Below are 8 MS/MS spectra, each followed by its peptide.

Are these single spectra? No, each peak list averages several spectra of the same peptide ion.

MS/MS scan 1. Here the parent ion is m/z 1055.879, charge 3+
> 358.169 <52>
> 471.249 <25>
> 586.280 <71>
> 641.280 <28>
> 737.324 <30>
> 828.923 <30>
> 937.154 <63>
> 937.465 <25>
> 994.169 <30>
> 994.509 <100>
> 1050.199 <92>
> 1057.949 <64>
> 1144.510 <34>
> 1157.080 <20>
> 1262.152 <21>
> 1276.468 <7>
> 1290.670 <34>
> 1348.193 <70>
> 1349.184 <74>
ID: NAATLDGPIFTLHASQVHINLPTLSEYDK
Match probability: 0.90
Other candidates: none close
Backbone bonds with an ion: 9 of 28
Interpreted peaks:
> 358.169 <52> [b(4)+]
> 471.249 <25> [b(5)+]
> 586.280 <71> [b(6)+]
> 641.280 <28> [y(5)+]
> 737.324 <30> [y(6)-NH3+]
> 828.923 <30> [y(14)++]
> 937.154 <63> [?]
> 937.465 <25> [b(18)++]
> 994.169 <30> [y(27)+++]
> 994.509 <100> [y(27)+++ M+1]
> 1050.199 <92> [parent-NH3+++]
> 1057.949 <64> [?]
> 1144.510 <34> [?]
> 1157.080 <20> [y(20)++]
> 1262.152 <21> [y(22)++]
> 1276.468 <7> [?]
> 1290.670 <34> [y(23)++]
> 1348.193 <70> [y(24)++]
> 1349.184 <74> [?]

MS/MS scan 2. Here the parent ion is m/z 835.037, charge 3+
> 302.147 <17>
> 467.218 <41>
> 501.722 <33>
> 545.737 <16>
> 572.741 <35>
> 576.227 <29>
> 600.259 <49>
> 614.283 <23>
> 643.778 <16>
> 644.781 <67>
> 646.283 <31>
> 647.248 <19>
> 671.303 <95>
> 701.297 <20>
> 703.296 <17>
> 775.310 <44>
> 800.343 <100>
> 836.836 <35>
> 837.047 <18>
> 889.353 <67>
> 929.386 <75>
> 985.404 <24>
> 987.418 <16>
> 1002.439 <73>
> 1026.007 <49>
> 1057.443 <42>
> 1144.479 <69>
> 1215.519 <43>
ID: MAVNC[+57.0215]AQNISQAASQEEGFYER
Match probability: 0.99
Other candidates: none close
Backbone bonds with an ion: 15 of 21
Interpreted peaks:
> 302.147 <17> [b(3)+]
> 467.218 <41> [y(3)+]
> 501.722 <33> [?]
> 545.737 <16> [?]
> 572.741 <35> [y(9)++]
> 576.227 <29> [b(5)+]
> 600.259 <49> [?]
> 614.283 <23> [y(4)+]
> 643.778 <16> [y(11)++]
> 644.781 <67> [?]
> 646.283 <31> [?]
> 647.248 <19> [b(6)+]
> 671.303 <95> [y(5)+]
> 701.297 <20> [?]
> 703.296 <17> [?]
> 775.310 <44> [b(7)+]
> 800.343 <100> [y(6)+]
> 836.836 <35> [?]
> 837.047 <18> [?]
> 889.353 <67> [b(8)+]
> 929.386 <75> [y(7)+]
> 985.404 <24> [b(9)-NH3+]
> 987.418 <16> [?]
> 1002.439 <73> [b(9)+]
> 1026.007 <49> [?]
> 1057.443 <42> [y(8)+]
> 1144.479 <69> [y(9)+]
> 1215.519 <43> [y(10)+]

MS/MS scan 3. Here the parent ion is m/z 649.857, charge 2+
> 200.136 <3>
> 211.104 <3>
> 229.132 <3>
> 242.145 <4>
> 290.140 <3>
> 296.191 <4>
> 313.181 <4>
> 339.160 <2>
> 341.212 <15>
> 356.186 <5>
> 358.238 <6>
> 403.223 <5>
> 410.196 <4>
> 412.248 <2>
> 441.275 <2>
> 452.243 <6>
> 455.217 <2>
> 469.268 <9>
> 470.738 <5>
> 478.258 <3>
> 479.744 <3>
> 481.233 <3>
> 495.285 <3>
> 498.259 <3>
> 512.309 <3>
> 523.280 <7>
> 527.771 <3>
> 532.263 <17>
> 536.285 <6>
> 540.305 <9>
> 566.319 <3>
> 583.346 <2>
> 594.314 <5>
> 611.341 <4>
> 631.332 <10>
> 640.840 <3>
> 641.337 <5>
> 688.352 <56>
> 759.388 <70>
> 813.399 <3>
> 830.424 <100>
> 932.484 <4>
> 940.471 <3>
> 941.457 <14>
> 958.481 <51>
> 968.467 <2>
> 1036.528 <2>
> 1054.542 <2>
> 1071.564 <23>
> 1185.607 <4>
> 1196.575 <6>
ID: LNLQAAGVEIDR
Match probability: 0.99
Other candidates: none close
Backbone bonds with an ion: 10 of 11
Interpreted peaks:
> 200.136 <3> [a(2)+]
> 211.104 <3> [b(2)-NH3+]
> 229.132 <3> [?]
> 242.145 <4> [internal LQ]
> 290.140 <3> [y(2)+]
> 296.191 <4> [?]
> 313.181 <4> [internal LQA]
> 339.160 <2> [?]
> 341.212 <15> [b(3)+]
> 356.186 <5> [internal NLQ]
> 358.238 <6> [?]
> 403.223 <5> [y(3)+]
> 410.196 <4> [?]
> 412.248 <2> [?]
> 441.275 <2> [a(4)+]
> 452.243 <6> [b(4)-NH3+]
> 455.217 <2> [?]
> 469.268 <9> [b(4)+]
> 470.738 <5> [y(9)-H2O++]
> 478.258 <3> [?]
> 479.744 <3> [y(9)++]
> 481.233 <3> [?]
> 495.285 <3> [?]
> 498.259 <3> [?]
> 512.309 <3> [a(5)+]
> 523.280 <7> [b(5)-NH3+]
> 527.771 <3> [y(10)-NH3++]
> 532.263 <17> [y(4)+]
> 536.285 <6> [y(10)++]
> 540.305 <9> [b(5)+]
> 566.319 <3> [?]
> 583.346 <2> [a(6)+]
> 594.314 <5> [b(6)-NH3+]
> 611.341 <4> [b(6)+]
> 631.332 <10> [y(5)+]
> 640.840 <3> [parent-H2O++]
> 641.337 <5> [parent-NH3++]
> 688.352 <56> [y(6)+]
> 759.388 <70> [y(7)+]
> 813.399 <3> [y(8)-NH3+]
> 830.424 <100> [y(8)+]
> 932.484 <4> [?]
> 940.471 <3> [y(9)-H2O+]
> 941.457 <14> [y(9)-NH3+]
> 958.481 <51> [y(9)+]
> 968.467 <2> [?]
> 1036.528 <2> [?]
> 1054.542 <2> [y(10)-NH3+]
> 1071.564 <23> [y(10)+]
> 1185.607 <4> [y(11)+]
> 1196.575 <6> [?]

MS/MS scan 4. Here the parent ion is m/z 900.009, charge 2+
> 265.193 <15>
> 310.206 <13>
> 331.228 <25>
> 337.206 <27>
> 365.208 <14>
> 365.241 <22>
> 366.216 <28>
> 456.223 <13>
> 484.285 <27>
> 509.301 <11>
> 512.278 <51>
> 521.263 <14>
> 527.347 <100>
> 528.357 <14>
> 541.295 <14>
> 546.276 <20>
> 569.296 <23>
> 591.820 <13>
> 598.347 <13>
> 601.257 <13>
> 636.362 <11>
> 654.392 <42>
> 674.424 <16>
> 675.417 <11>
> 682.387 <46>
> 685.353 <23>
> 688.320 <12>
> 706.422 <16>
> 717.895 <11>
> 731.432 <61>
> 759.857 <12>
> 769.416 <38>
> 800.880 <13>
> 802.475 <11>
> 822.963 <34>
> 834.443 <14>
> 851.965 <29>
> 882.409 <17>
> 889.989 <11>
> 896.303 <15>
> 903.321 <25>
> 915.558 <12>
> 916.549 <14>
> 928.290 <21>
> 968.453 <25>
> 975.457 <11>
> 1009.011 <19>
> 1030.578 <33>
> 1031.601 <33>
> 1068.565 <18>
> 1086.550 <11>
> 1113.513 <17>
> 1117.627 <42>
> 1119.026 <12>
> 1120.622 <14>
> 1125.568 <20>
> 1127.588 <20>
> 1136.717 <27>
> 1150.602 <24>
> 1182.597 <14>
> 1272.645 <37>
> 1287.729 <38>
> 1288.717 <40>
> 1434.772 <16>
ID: PGPLFGLSDLAGFPVLAK
Match probability: 0.99
Other candidates: none close
Backbone bonds with an ion: 12 of 17
Interpreted peaks:
> 265.193 <15> [?]
> 310.206 <13> [internal PVL]
> 331.228 <25> [y(3)+]
> 337.206 <27> [?]
> 365.208 <14> [b(4)+]
> 365.241 <22> [?]
> 366.216 <28> [?]
> 456.223 <13> [?]
> 484.285 <27> [a(5)+]
> 509.301 <11> [?]
> 512.278 <51> [b(5)+]
> 521.263 <14> [?]
> 527.347 <100> [y(5)+]
> 528.357 <14> [y(5)+ M+1]
> 541.295 <14> [?]
> 546.276 <20> [?]
> 569.296 <23> [b(6)+]
> 591.820 <13> [?]
> 598.347 <13> [?]
> 601.257 <13> [?]
> 636.362 <11> [?]
> 654.392 <42> [a(7)+]
> 674.424 <16> [y(6)+]
> 675.417 <11> [y(6)+ M+1]
> 682.387 <46> [b(7)+]
> 685.353 <23> [?]
> 688.320 <12> [?]
> 706.422 <16> [?]
> 717.895 <11> [y(14)++]
> 731.432 <61> [y(7)+]
> 759.857 <12> [?]
> 769.416 <38> [b(8)+]
> 800.880 <13> [?]
> 802.475 <11> [y(8)+]
> 822.963 <34> [y(16)++]
> 834.443 <14> [?]
> 851.965 <29> [?]
> 882.409 <17> [?]
> 889.989 <11> [?]
> 896.303 <15> [?]
> 903.321 <25> [?]
> 915.558 <12> [y(9)+]
> 916.549 <14> [?]
> 928.290 <21> [?]
> 968.453 <25> [?]
> 975.457 <11> [?]
> 1009.011 <19> [?]
> 1030.578 <33> [y(10)+]
> 1031.601 <33> [?]
> 1068.565 <18> [b(11)+]
> 1086.550 <11> [?]
> 1113.513 <17> [?]
> 1117.627 <42> [y(11)+]
> 1119.026 <12> [?]
> 1120.622 <14> [?]
> 1125.568 <20> [b(12)+]
> 1127.588 <20> [?]
> 1136.717 <27> [?]
> 1150.602 <24> [?]
> 1182.597 <14> [?]
> 1272.645 <37> [b(13)+]
> 1287.729 <38> [y(13)+]
> 1288.717 <40> [y(13)+ M+1]
> 1434.772 <16> [y(14)+]

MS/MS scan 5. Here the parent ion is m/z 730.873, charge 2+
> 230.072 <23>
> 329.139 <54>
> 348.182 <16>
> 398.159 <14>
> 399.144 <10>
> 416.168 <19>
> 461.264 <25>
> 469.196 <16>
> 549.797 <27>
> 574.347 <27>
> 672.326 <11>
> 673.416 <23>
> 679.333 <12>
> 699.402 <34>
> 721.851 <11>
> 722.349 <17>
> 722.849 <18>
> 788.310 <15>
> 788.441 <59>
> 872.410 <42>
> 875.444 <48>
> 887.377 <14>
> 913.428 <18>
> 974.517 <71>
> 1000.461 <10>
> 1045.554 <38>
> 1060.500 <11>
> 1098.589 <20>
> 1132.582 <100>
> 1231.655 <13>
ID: NDVSAWDVLLSNK
Match probability: 0.99
Other candidates: none close
Backbone bonds with an ion: 9 of 12
Interpreted peaks:
> 230.072 <23> [b(2)+]
> 329.139 <54> [b(3)+]
> 348.182 <16> [y(3)+]
> 398.159 <14> [b(4)-H2O+]
> 399.144 <10> [b(4)-NH3+]
> 416.168 <19> [b(4)+]
> 461.264 <25> [y(4)+]
> 469.196 <16> [b(5)-H2O+]
> 549.797 <27> [?]
> 574.347 <27> [y(5)+]
> 672.326 <11> [?]
> 673.416 <23> [y(6)+]
> 679.333 <12> [?]
> 699.402 <34> [?]
> 721.851 <11> [parent-H2O++]
> 722.349 <17> [parent-NH3++]
> 722.849 <18> [parent-NH3++ M+1]
> 788.310 <15> [b(7)+]
> 788.441 <59> [y(7)+]
> 872.410 <42> [?]
> 875.444 <48> [?]
> 887.377 <14> [b(8)+]
> 913.428 <18> [?]
> 974.517 <71> [y(8)+]
> 1000.461 <10> [b(9)+]
> 1045.554 <38> [y(9)+]
> 1060.500 <11> [?]
> 1098.589 <20> [?]
> 1132.582 <100> [y(10)+]
> 1231.655 <13> [y(11)+]

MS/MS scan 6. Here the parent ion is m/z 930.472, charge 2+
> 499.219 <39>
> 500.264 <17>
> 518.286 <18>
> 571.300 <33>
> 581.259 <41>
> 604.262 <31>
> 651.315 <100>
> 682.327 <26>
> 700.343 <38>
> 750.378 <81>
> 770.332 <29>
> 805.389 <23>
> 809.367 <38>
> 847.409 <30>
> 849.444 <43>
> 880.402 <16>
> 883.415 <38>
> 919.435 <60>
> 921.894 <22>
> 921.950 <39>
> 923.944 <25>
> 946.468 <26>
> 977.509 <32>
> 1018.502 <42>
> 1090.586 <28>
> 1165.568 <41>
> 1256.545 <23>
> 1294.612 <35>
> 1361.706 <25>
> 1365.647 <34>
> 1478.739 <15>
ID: NGGAAQGDVLQVVSQGFGR
Match probability: 0.90
Other candidates: none close
Backbone bonds with an ion: 6 of 18
Interpreted peaks:
> 499.219 <39> [b(6)+]
> 500.264 <17> [?]
> 518.286 <18> [?]
> 571.300 <33> [?]
> 581.259 <41> [?]
> 604.262 <31> [?]
> 651.315 <100> [y(6)+]
> 682.327 <26> [?]
> 700.343 <38> [?]
> 750.378 <81> [y(7)+]
> 770.332 <29> [b(9)+]
> 805.389 <23> [?]
> 809.367 <38> [?]
> 847.409 <30> [?]
> 849.444 <43> [y(8)+]
> 880.402 <16> [?]
> 883.415 <38> [b(10)+]
> 919.435 <60> [?]
> 921.894 <22> [?]
> 921.950 <39> [parent-NH3++]
> 923.944 <25> [?]
> 946.468 <26> [?]
> 977.509 <32> [y(9)+]
> 1018.502 <42> [?]
> 1090.586 <28> [y(10)+]
> 1165.568 <41> [?]
> 1256.545 <23> [?]
> 1294.612 <35> [?]
> 1361.706 <25> [y(13)+]
> 1365.647 <34> [?]
> 1478.739 <15> [?]

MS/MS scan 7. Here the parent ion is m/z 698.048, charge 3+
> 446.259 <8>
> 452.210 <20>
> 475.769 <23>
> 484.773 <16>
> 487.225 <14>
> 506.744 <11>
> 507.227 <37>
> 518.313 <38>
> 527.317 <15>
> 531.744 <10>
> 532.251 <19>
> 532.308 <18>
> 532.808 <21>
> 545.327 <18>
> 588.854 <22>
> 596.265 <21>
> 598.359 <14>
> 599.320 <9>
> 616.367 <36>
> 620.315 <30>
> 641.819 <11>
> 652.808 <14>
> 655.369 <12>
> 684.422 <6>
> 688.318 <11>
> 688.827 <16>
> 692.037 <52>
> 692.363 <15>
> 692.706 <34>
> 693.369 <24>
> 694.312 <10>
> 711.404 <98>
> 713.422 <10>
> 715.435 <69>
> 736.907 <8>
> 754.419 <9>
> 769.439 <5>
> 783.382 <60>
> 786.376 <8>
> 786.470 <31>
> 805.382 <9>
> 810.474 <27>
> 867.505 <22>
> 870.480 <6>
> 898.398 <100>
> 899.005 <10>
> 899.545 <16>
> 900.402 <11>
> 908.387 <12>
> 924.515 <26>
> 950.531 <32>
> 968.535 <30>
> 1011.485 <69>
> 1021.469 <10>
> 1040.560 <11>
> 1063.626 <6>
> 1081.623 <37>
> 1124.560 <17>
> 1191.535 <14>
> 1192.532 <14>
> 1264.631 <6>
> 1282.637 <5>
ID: LRPSSGLVGTLLDYLSGSEK
Match probability: 0.90
Other candidates: none close
Backbone bonds with an ion: 9 of 19
Interpreted peaks:
> 446.259 <8> [?]
> 452.210 <20> [?]
> 475.769 <23> [b(10)-H2O++]
> 484.773 <16> [b(10)++]
> 487.225 <14> [?]
> 506.744 <11> [?]
> 507.227 <37> [y(5)+]
> 518.313 <38> [?]
> 527.317 <15> [?]
> 531.744 <10> [?]
> 532.251 <19> [?]
> 532.308 <18> [b(11)-H2O++]
> 532.808 <21> [b(11)-NH3++]
> 545.327 <18> [?]
> 588.854 <22> [b(12)-H2O++]
> 596.265 <21> [?]
> 598.359 <14> [?]
> 599.320 <9> [?]
> 616.367 <36> [?]
> 620.315 <30> [y(6)+]
> 641.819 <11> [y(12)++]
> 652.808 <14> [?]
> 655.369 <12> [b(13)++]
> 684.422 <6> [?]
> 688.318 <11> [?]
> 688.827 <16> [?]
> 692.037 <52> [parent-H2O+++]
> 692.363 <15> [parent-NH3+++]
> 692.706 <34> [parent-NH3+++ M+1]
> 693.369 <24> [?]
> 694.312 <10> [?]
> 711.404 <98> [b(7)+]
> 713.422 <10> [?]
> 715.435 <69> [?]
> 736.907 <8> [b(14)++]
> 754.419 <9> [?]
> 769.439 <5> [?]
> 783.382 <60> [y(7)+]
> 786.376 <8> [?]
> 786.470 <31> [?]
> 805.382 <9> [?]
> 810.474 <27> [b(8)+]
> 867.505 <22> [b(9)+]
> 870.480 <6> [?]
> 898.398 <100> [y(8)+]
> 899.005 <10> [?]
> 899.545 <16> [?]
> 900.402 <11> [?]
> 908.387 <12> [?]
> 924.515 <26> [?]
> 950.531 <32> [b(10)-H2O+]
> 968.535 <30> [b(10)+]
> 1011.485 <69> [y(9)+]
> 1021.469 <10> [?]
> 1040.560 <11> [?]
> 1063.626 <6> [b(11)-H2O+]
> 1081.623 <37> [b(11)+]
> 1124.560 <17> [y(10)+]
> 1191.535 <14> [?]
> 1192.532 <14> [?]
> 1264.631 <6> [y(12)-H2O+]
> 1282.637 <5> [y(12)+]

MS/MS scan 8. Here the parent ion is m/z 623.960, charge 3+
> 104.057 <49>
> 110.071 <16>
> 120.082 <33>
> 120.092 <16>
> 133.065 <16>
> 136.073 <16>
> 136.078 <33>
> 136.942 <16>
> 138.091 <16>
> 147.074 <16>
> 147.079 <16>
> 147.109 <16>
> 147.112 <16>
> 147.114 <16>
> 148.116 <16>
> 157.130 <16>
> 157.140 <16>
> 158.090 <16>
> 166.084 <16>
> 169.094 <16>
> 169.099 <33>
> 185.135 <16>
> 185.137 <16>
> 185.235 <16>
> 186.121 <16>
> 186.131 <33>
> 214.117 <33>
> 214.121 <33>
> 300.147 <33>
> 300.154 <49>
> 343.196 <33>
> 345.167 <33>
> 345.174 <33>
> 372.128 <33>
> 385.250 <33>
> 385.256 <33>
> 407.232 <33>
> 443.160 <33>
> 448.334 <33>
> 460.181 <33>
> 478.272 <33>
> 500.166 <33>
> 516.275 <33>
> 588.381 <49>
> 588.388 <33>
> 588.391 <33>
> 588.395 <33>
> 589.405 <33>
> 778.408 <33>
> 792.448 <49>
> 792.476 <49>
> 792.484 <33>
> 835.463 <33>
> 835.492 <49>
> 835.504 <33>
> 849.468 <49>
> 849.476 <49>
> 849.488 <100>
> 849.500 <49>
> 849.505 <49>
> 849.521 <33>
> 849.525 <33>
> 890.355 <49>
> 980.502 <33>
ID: NVMDMNANMGGFAASLVK
Match probability: 0.90
Other candidates: none close
Backbone bonds with an ion: 8 of 17
Interpreted peaks:
> 104.057 <49> [?]
> 110.071 <16> [?]
> 120.082 <33> [immonium F]
> 120.092 <16> [?]
> 133.065 <16> [?]
> 136.073 <16> [?]
> 136.078 <33> [?]
> 136.942 <16> [?]
> 138.091 <16> [?]
> 147.074 <16> [?]
> 147.079 <16> [?]
> 147.109 <16> [?]
> 147.112 <16> [?]
> 147.114 <16> [y(1)+]
> 148.116 <16> [?]
> 157.130 <16> [?]
> 157.140 <16> [?]
> 158.090 <16> [?]
> 166.084 <16> [?]
> 169.094 <16> [?]
> 169.099 <33> [?]
> 185.135 <16> [?]
> 185.137 <16> [?]
> 185.235 <16> [?]
> 186.121 <16> [a(2)+]
> 186.131 <33> [?]
> 214.117 <33> [?]
> 214.121 <33> [b(2)+]
> 300.147 <33> [?]
> 300.154 <49> [?]
> 343.196 <33> [internal AASL]
> 345.167 <33> [b(3)+]
> 345.174 <33> [?]
> 372.128 <33> [?]
> 385.250 <33> [?]
> 385.256 <33> [?]
> 407.232 <33> [?]
> 443.160 <33> [b(4)-NH3+]
> 448.334 <33> [?]
> 460.181 <33> [b(4)+]
> 478.272 <33> [?]
> 500.166 <33> [?]
> 516.275 <33> [?]
> 588.381 <49> [y(6)+]
> 588.388 <33> [?]
> 588.391 <33> [?]
> 588.395 <33> [?]
> 589.405 <33> [?]
> 778.408 <33> [?]
> 792.448 <49> [y(8)+]
> 792.476 <49> [?]
> 792.484 <33> [?]
> 835.463 <33> [?]
> 835.492 <49> [?]
> 835.504 <33> [?]
> 849.468 <49> [?]
> 849.476 <49> [?]
> 849.488 <100> [y(9)+]
> 849.500 <49> [?]
> 849.505 <49> [?]
> 849.521 <33> [?]
> 849.525 <33> [?]
> 890.355 <49> [b(8)+]
> 980.502 <33> [y(10)+]

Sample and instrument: The sample originates from Zea mays. MS/MS fragmentation: CID.